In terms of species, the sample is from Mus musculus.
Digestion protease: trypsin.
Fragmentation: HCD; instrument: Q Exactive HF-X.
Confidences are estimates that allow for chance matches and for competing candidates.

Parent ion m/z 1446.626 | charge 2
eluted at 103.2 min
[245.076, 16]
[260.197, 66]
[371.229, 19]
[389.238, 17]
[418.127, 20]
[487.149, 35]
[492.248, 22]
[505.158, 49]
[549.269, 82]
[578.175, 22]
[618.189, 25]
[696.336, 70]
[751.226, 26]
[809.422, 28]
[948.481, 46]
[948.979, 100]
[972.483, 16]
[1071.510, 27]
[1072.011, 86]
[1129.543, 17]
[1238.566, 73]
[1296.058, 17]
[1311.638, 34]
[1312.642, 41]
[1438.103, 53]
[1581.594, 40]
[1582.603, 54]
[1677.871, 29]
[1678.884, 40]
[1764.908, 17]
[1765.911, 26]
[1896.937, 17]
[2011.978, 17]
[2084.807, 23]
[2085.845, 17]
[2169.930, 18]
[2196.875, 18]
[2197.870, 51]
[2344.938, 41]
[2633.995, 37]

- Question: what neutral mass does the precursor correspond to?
  2891.237 Da = 2 × (m/z − 1.00728).

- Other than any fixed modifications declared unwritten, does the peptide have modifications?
  Yes, this peptide has acetylation on the N-terminus.

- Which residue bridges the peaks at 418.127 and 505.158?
  Between the peaks lies a gap of 87.031, matching serine (S), for which the residue mass is 87.032.

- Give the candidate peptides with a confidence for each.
    (ac)-MEDSMDMDMSPLRPQNYLFGCELK (99%)

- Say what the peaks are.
  260.197: y2; 389.238: y3; 492.248: y4; 549.269: y5; 696.336: y6; 809.422: y7; 972.483: y8; 1311.638: y11; 1677.871: y14; 1764.908: y15; 948.481: y16 2+; 1071.510: y18 2+; 418.127: b3; 505.158: b4; 751.226: b6; 1581.594: b13; 371.229: y3-H2O; 487.149: b4-H2O; 618.189: b5-H2O; 1438.103: prec-NH3 2+; 245.076: ED internal; 948.979: y16 2+ iso1; 1312.642: y11 iso1; 1582.603: b13 iso1; 1678.884: y14 iso1; 1765.911: y15 iso1

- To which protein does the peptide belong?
  Nucleophosmin (Npm1, Q61937), residues 1 to 24.

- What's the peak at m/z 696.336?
  m/z 696.336: y6, the last 6 residues (FGCELK), charge 1+.

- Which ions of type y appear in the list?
  y2, y3, y4, y5, y6, y7, y8, y11, y14, y15, y16 and y18.